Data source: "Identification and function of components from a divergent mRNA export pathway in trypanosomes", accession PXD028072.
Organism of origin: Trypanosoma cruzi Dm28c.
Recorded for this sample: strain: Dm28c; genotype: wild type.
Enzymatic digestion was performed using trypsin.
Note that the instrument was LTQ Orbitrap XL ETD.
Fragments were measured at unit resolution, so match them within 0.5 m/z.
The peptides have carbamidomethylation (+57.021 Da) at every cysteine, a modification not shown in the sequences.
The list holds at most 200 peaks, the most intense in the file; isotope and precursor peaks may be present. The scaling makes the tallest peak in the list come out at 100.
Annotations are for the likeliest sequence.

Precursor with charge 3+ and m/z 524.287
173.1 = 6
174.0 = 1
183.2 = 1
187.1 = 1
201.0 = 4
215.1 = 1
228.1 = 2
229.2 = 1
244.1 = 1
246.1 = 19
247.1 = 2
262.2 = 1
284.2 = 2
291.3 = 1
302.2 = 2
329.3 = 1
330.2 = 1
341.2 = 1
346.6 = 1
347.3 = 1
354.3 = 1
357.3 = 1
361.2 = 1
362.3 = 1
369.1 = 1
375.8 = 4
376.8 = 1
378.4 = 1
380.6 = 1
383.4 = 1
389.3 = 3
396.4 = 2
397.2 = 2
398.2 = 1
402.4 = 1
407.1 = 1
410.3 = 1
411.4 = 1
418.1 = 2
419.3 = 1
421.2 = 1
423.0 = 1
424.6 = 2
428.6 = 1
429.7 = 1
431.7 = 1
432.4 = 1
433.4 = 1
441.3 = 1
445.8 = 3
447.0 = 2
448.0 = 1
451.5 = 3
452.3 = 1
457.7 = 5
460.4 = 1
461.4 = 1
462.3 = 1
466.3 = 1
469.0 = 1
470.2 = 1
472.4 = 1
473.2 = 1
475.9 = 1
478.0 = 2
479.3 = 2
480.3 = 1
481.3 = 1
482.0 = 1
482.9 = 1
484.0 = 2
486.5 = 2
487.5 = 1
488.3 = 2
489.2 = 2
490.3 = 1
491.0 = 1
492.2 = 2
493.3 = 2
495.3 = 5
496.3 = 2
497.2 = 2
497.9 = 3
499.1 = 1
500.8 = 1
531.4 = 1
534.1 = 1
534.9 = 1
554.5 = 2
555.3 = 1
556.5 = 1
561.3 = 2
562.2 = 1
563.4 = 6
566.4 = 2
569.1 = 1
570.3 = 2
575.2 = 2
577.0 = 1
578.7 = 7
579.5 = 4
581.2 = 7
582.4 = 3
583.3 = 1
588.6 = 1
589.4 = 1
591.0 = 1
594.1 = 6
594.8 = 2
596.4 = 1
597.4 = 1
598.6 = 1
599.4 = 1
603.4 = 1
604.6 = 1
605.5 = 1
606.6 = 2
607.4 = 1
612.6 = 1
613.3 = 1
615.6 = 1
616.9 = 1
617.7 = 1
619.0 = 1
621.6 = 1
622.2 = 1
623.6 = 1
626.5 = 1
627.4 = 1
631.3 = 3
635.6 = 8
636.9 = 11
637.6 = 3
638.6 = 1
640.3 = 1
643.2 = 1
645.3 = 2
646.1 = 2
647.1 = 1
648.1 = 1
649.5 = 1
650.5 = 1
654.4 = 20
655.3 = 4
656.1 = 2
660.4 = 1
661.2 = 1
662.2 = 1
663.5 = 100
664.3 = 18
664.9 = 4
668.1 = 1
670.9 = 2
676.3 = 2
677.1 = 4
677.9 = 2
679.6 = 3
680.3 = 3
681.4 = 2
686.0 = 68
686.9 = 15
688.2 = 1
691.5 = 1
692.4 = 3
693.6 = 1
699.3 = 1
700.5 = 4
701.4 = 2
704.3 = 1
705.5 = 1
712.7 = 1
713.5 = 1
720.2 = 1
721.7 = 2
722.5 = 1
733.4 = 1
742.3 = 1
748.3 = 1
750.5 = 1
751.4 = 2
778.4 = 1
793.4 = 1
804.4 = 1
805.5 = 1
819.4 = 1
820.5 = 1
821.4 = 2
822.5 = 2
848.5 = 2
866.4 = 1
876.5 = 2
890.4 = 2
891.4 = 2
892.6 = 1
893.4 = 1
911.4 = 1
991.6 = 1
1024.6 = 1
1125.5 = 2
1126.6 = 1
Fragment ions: y2 +VK = 246.1 | y6(2+) = 375.8 | y9(2+) +YKD = 578.7 | y10(2+) +L = 635.6 | y11(2+) +T = 686.0 | b2 +SL = 201.0 | b7 = 821.4 | b11(2+) = 663.5 | b3-H2O = 284.2 | b4-H2O = 397.2 | b11-H2O(2+) = 654.4 | a2 = 173.1 | b4-H2O M+1 = 398.2
Shortlist:
#1 SLTLYKDFNKDVK (99%)
Share of listed intensity explained: 44%
Bond coverage: 5 of 12
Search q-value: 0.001
Measured neutral mass: 1569.839 Da
Order not shown by the fragments: S1-L2, Y5-D7, F8-D11, V12-K13